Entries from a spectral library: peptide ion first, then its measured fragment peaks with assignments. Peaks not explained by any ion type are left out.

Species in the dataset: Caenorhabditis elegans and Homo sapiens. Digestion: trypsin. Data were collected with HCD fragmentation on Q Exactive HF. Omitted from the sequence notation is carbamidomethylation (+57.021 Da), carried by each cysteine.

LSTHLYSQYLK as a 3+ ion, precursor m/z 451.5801
(101.071, 20) immonium Q, (110.072, 100) immonium H, (129.102, 66) y1-H2O, (130.087, 61) y1-NH3, (136.076, 92) immonium Y,
(147.113, 92) y1, (173.129, 41) a2, (201.123, 30) b2, (260.197, 32) y2, (308.134, 10) STH-H2O internal,
(326.145, 35) STH internal, (379.159, 13) YSQ internal, (423.257, 13) y3, (439.231, 21) b4, (526.281, 28) y8++,
(620.325, 13) y10++, (638.358, 14) y5, (801.414, 29) y6, (914.501, 24) y7
Est. probability: 0.99

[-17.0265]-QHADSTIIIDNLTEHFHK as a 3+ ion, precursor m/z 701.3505
(147.113, 25) y1, (197.128, 8) TI-H2O internal, (199.180, 18) II-CO internal, (200.139, 10) NL-CO internal, (201.123, 14) ID-CO internal,
(215.139, 49) TI internal, (221.103, 54) a2, (227.176, 9) II internal, (228.134, 8) NL internal, (229.118, 13) ID internal,
(230.077, 9) DN internal, (249.098, 100) b2, (266.161, 15) y2-H2O, (284.171, 28) y2, (285.135, 15) HF internal,
(320.135, 27) b3, (343.162, 8) IDN internal, (368.157, 9) TEH internal, (431.242, 16) y3, (435.162, 60) b4,
(473.239, 8) b9-NH3++, (504.185, 12) b5-H2O, (515.224, 8) TEHF internal, (522.193, 20) b5, (568.301, 22) y4,
(605.231, 89) b6-H2O, (623.240, 20) b6, (679.340, 9) y5-H2O, (697.345, 13) y5, (708.331, 15) a7,
(718.316, 69) b7-H2O, (736.325, 29) b7, (798.391, 38) y6, (849.410, 32) b8, (911.481, 11) y7,
(1025.514, 16) y8, (1123.527, 11) y9-NH3, (1140.543, 34) y9, (1253.626, 24) y10, (1366.705, 8) y11
Est. probability: 0.99

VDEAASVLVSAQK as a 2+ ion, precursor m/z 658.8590
(101.072, 35) immonium Q, (102.055, 32) immonium E, (129.102, 52) y1-H2O, (130.086, 38) y1-NH3, (147.113, 79) y1,
(187.108, 63) a2, (215.103, 100) b2, (257.160, 14) y2-H2O, (258.144, 32) y2-NH3, (275.172, 21) y2,
(300.192, 15) SVL internal, (316.114, 56) DEA internal, (344.146, 40) b3, (346.208, 21) y3, (415.183, 14) b4,
(433.241, 71) y4, (532.311, 32) y5, (645.397, 44) y6, (744.465, 16) y7, (831.494, 45) y8,
(902.537, 37) y9, (973.573, 20) y10
Est. probability: 0.99

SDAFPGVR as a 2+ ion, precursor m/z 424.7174
(60.045, 12) a1, (70.066, 50) immonium P, (72.081, 50) immonium V, (88.040, 17) immonium D, (120.081, 83) immonium F,
(158.093, 11) y1-NH3, (175.072, 29) a2, (175.119, 47) y1, (203.066, 80) b2, (214.634, 26) y4++,
(215.139, 12) y4++ 13C, (274.103, 46) b3, (274.187, 9) y2, (411.236, 19) y4-NH3, (428.262, 100) y4,
(575.332, 20) y5, (646.367, 27) y6
Est. probability: 0.99